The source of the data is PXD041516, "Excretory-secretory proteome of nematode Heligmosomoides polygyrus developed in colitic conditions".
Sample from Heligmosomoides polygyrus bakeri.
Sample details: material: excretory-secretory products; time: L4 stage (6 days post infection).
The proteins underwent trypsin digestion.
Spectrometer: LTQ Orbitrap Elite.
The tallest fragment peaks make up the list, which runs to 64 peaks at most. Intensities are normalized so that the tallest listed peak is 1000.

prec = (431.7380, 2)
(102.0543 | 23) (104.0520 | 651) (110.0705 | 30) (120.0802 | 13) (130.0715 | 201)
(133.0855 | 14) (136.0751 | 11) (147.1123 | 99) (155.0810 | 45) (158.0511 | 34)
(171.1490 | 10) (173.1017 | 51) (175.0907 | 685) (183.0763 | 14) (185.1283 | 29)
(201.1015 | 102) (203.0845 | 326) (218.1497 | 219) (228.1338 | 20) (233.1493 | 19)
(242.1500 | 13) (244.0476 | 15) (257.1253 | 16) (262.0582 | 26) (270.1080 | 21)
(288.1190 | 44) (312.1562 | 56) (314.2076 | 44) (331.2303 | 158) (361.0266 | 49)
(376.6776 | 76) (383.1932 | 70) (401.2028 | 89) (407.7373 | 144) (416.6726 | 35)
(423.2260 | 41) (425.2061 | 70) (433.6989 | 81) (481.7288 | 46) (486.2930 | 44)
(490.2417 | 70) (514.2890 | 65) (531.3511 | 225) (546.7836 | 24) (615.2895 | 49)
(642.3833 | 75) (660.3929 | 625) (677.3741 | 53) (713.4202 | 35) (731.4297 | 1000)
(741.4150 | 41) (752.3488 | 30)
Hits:
1. MAESLLAK - 99%
Chemical formula: C37H67N9O12S | Calculated monoisotopic mass: 861.4630 Da | Precursor error: -1.8 ppm | Matched intensity: 73% | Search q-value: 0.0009 | Taxon: Heligmosomoides polygyrus | Neutral mass: 861.461 Da
Peaks accounted for:
147.1123,y1
218.1497,y2
331.2303,y3
531.3511,y5
660.3929,y6
731.4297,y7
203.0845,b2
314.2076,y3-17
642.3833,y6-18
713.4202,y7-18
175.0907,a2
423.2260,parent-17^2
185.1283,int(LA)
270.1080,int(AES-18)
288.1190,int(AES)
401.2028,int(AESL)
102.0543,Imm-E
104.0520,Imm-M